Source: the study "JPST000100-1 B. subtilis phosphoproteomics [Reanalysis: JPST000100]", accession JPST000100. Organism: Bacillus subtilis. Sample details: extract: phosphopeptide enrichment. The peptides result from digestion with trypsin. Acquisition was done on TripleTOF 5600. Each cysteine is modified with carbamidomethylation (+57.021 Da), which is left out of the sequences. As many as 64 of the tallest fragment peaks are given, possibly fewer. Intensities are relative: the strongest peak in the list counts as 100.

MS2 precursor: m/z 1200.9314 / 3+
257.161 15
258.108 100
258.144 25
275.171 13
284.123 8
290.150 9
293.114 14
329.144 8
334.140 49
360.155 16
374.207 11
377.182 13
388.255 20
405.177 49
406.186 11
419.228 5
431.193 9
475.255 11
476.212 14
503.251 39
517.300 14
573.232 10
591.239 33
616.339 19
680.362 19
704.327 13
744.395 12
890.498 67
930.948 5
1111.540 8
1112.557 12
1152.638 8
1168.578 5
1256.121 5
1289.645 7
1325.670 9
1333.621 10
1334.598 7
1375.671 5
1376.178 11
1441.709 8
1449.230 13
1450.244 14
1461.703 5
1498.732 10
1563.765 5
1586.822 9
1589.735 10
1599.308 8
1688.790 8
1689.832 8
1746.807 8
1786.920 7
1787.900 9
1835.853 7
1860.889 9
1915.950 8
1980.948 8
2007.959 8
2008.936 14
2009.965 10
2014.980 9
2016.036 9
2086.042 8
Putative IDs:
1. DAAFADIFTAVQQHAVEAERYDYVPLYEIQK (confident, 99%)
Chemical formula: C165H242N40O51 | Calculated monoisotopic mass: 3599.7573 Da | Bond coverage: 17 of 30 | Source protein: Surfactin synthase subunit 2 (srfAB, Q04747) | Protein's organism: Bacillus subtilis | Neutral mass: 3599.772 Da | Order not fixed by the main ion series: D1-A3, T9-A10, V11-H14, A15-V16, A18-E19, R20-D22, Y23-V24, P25-L26, Q30-K31
Identified fragments: 257.161 is y2-18, 258.108 is b3, 258.144 is y2-17, 275.171 is y2, 290.150 is int(AAF), 293.114 is int(YE), 334.140 is int(FAD), 374.207 is int(PLY), 377.182 is a4, 388.255 is y3, 405.177 is b4, 419.228 is int(FTAV), 476.212 is b5, 503.251 is int(PLYE), 517.300 is y4, 573.232 is b6-18, 591.239 is b6, 616.339 is int(PLYEI), 680.362 is y5, 704.327 is b7, 744.395 is int(PLYEIQ), 890.498 is y7, 1152.638 is y9, 1289.645 is y21^2, 1375.671 is y23^2, 1376.178 is y23^2+i, 1449.230 is y24^2, 1586.822 is y12, 1786.920 is y14, 1915.950 is y15, 2014.980 is b19, 2086.042 is y17